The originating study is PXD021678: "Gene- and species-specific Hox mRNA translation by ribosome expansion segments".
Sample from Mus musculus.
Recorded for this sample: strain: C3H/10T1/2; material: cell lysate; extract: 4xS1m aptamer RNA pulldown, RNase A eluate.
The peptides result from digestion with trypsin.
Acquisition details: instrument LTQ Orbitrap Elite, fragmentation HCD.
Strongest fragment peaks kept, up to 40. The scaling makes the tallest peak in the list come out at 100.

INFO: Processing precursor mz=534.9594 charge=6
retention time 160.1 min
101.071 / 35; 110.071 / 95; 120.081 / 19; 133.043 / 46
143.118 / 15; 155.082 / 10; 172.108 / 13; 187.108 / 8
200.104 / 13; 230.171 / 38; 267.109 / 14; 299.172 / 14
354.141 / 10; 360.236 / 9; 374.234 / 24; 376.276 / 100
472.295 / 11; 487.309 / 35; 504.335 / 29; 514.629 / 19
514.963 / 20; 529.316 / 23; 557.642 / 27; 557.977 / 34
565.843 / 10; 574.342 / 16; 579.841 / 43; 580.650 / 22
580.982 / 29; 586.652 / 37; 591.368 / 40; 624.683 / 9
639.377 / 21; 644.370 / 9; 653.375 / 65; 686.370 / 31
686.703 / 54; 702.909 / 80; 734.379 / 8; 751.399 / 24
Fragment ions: [(101.07, "Q immonium"), (110.07, "H immonium"), (120.08, "F immonium"), (133.04, "C(cam) immonium"), (172.11, "int. QA-CO"), (200.10, "int. QA"), (230.17, "whole tag"), (267.11, "int. HE"), (299.17, "int. VQA"), (354.14, "int. HES"), (374.23, "b2 2+"), (376.28, "y1"), (472.30, "b4 2+"), (487.31, "y2-NH3"), (504.34, "y2"), (514.63, "b9 3+"), (514.96, "b9 3+ isotope"), (529.32, "b5 2+"), (557.64, "b10 3+"), (557.98, "b10 3+ isotope"), (574.34, "y3-NH3"), (579.84, "b6 2+"), (586.65, "b11 3+"), (591.37, "y3"), (644.37, "b7-H2O 2+"), (653.38, "b7 2+"), (686.37, "b14 3+"), (686.70, "b14 3+ isotope"), (702.91, "b8 2+"), (734.38, "y4-NH3"), (751.40, "y4")]
Best candidate: [+229.1629]-C[+57.0215]K[+229.1629]PVNTFVHESLADVQAVC[+57.0215]SQK[+229.1629]
Match probability: 0.99
Modified residues: a TMT 6/10/11-plex tag on the N-terminus, carbamidomethylation on C1, a TMT 6/10/11-plex tag on K2, carbamidomethylation on C19 and a TMT 6/10/11-plex tag on K22 | Elemental formula: C131[13C]12H233N34[15N]3O41S2 | Calculated monoisotopic mass: 3203.7040 Da | Precursor mass error: +2.7 ppm | Matched intensity: 88% | Backbone bonds with an ion: 14 of 21 | Organism: Bos taurus | Order taken from the database: C1-K2, P3-V4, L12-D14, V15-V18